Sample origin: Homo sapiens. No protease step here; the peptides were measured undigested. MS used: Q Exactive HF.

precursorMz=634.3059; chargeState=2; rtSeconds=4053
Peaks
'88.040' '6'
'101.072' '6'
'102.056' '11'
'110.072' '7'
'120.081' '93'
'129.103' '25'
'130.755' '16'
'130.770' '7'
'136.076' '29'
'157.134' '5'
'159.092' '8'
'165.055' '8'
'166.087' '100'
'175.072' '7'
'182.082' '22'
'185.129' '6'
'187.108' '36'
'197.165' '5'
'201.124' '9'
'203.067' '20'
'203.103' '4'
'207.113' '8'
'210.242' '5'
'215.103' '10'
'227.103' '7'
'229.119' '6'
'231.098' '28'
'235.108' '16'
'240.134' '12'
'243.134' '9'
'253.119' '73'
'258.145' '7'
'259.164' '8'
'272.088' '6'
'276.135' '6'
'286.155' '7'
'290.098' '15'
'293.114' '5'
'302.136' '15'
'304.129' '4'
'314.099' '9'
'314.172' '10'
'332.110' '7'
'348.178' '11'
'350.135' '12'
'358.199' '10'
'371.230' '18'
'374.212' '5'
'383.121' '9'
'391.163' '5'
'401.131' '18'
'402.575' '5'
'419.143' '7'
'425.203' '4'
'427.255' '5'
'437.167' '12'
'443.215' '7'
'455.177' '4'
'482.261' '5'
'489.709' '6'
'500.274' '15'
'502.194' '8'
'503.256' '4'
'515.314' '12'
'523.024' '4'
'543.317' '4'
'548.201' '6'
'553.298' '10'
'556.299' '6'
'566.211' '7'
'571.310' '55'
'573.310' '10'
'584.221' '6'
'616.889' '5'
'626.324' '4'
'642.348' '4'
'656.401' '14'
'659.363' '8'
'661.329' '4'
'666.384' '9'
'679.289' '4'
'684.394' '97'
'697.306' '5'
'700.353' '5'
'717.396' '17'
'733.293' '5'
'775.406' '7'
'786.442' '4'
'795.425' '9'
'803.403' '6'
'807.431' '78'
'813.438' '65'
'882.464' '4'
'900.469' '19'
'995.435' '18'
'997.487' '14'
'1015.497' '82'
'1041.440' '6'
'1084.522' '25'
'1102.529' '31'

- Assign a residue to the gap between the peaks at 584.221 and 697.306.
  The residue mass of leucine or isoleucine (L/I) is 113.084, which matches the gap of 113.085.

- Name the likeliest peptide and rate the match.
  KEIEAIESDSF (prob. 99%)

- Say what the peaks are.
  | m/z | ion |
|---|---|
| 166.087 | y1 |
| 253.119 | y2 |
| 455.177 | y4 |
| 584.221 | y5 |
| 697.306 | y6 |
| 258.145 | b2 |
| 371.230 | b3 |
| 500.274 | b4 |
| 571.310 | b5 |
| 286.155 | b5^2+ |
| 684.394 | b6 |
| 813.438 | b7 |
| 900.469 | b8 |
| 1015.497 | b9 |
| 1102.529 | b10 |
| 235.108 | y2-18 |
| 350.135 | y3-18 |
| 437.167 | y4-18 |
| 566.211 | y5-18 |
| 679.289 | y6-18 |
| 240.134 | b2-18 |
| 482.261 | b4-18 |
| 553.298 | b5-18 |
| 666.384 | b6-18 |
| 795.425 | b7-18 |
| 882.464 | b8-18 |
| 997.487 | b9-18 |
| 1084.522 | b10-18 |
| 543.317 | a5 |
| 656.401 | a6 |
| 157.134 | AI-28 internal |
| 175.072 | SD-28 internal |
| 185.129 | AI internal |
| 203.067 | SD internal |
| 243.134 | EI internal |
| 272.088 | SDS-18 internal |
| 290.098 | SDS internal |
| 314.099 | ESD-18 internal |
| 314.172 | IEA internal |
| 332.110 | ESD internal |
| 419.143 | ESDS internal |
| 427.255 | IEAI internal |
| 443.215 | EIEA internal |
| 88.040 | Imm-D |
| 102.056 | Imm-E |
| 120.081 | Imm-F |

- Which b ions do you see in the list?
  b2, b3, b4, b5, b6, b7, b8, b9 and b10.